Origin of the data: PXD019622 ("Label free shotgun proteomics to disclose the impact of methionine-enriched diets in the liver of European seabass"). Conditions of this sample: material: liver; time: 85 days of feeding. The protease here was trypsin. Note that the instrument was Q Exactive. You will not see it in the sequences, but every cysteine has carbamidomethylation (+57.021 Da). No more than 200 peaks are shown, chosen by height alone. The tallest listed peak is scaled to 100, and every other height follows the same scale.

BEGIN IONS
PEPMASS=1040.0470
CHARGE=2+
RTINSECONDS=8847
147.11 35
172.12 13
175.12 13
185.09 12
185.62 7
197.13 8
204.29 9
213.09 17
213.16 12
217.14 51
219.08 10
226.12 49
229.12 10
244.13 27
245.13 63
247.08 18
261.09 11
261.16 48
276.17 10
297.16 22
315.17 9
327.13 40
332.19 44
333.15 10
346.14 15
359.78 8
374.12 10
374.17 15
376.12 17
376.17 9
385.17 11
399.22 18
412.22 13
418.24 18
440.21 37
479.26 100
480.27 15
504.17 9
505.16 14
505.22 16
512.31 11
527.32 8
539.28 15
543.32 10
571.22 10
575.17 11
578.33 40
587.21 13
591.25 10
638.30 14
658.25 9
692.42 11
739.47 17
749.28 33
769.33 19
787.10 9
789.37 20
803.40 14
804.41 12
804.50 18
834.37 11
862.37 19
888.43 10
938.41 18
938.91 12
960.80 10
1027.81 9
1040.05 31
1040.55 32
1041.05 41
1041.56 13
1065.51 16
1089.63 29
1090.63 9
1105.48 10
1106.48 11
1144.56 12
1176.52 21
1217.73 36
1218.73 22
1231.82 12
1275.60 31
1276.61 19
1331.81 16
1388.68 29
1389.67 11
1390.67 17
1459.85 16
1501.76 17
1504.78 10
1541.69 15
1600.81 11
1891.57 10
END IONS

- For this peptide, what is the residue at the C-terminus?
  K, that is, lysine.

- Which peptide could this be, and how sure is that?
  - MLMEDELKDAVLLVFANK - 0.99

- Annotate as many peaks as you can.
  479.26 (y4), 245.13 (b2), 217.14 (a2), 261.16 (y2), 332.19 (y3), 1041.05 (precursor++ iso2), 578.33 (y5), 1217.73 (y11), 147.11 (y1), 749.28 (b6), 1040.55 (precursor++ iso1), 1040.05 (precursor++), 1275.60 (b11), 1089.63 (y10), 1388.68 (b12), 244.13 (y2-NH3), 1218.73 (y11 iso1), 1176.52 (b10), 862.37 (b7), 1276.61 (b11 iso1), 399.22 (int(DAVL)), 804.50 (y7), 376.12 (int(MED)), 1501.76 (b13), 1390.67 (b12 iso2), 1459.85 (y13), 505.22 (b4), 374.17 (int(LME)), 480.27 (y4 iso1), 638.30 (b11++), 505.16 (int(MEDE)), 1041.56 (precursor++ iso3), 213.16 (int(VL)), 834.37 (a7), 1389.67 (b12 iso1), 261.09 (int(ME)), 333.15 (int(FAN)), 374.12 (int(EDE)), 1090.63 (y10 iso1), 376.17 (b3), 315.17 (y3-NH3)

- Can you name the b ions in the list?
  b2, b3, b4, b6, b7, b10, b11, b12 and b13.

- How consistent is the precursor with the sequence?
  From the calculated m/z, 1040.0469, an error of +0.1 ppm follows.

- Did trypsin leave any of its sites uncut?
  1 missed: after K8.

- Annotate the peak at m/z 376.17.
  The peak at m/z 376.17 is the ion b3, which here means the first 3 residues (MLM), charge 1+.